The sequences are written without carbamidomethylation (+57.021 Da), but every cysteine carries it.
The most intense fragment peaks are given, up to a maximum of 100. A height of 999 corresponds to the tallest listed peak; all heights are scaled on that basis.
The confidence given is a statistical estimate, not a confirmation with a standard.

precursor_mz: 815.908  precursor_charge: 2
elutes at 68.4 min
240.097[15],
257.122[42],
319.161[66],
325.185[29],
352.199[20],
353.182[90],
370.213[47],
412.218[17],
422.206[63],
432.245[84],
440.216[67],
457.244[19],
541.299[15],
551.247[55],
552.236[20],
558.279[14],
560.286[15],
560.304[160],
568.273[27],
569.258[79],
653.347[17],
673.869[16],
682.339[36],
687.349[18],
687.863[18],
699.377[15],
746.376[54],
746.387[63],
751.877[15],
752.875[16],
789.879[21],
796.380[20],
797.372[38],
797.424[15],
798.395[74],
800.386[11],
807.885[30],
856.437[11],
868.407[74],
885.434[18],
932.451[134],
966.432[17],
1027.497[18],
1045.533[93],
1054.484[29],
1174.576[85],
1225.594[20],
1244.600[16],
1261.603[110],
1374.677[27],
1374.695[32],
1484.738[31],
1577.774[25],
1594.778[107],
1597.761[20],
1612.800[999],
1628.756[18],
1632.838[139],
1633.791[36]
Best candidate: QQLSELDAWQIDGK (99%)
Matched intensity: 44% | Bonds covered: 10 of 13 | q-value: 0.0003 | Neutral mass: 1629.801 Da | Stretches of unproven order: D7-A8, D12-K14
Ion assignments: 240.097 b2-NH3 | 257.122 b2 | 319.161 y3 | 352.199 b3-H2O | 353.182 b3-NH3 | 370.213 b3 | 432.245 y4 | 440.216 b4-NH3 | 457.244 b4 | 560.304 y5 | 568.273 b5-H2O | 569.258 b5-NH3 | 682.339 b6-NH3 | 699.377 b6 | 746.387 y6 | 751.877 y13²⁺ | 796.380 b7-H2O | 797.372 b7-NH3 | 800.386 y7-NH3 | 868.407 b8-NH3 | 885.434 b8 | 932.451 y8 | 1045.533 y9 | 1054.484 b9-NH3 | 1174.576 y10 | 1244.600 y11-NH3 | 1261.603 y11 | 1374.695 y12 | 1484.738 y13-H2O

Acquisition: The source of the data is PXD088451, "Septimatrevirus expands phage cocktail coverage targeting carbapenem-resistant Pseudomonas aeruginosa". enzyme=trypsin. MS instrument: timsTOF HT.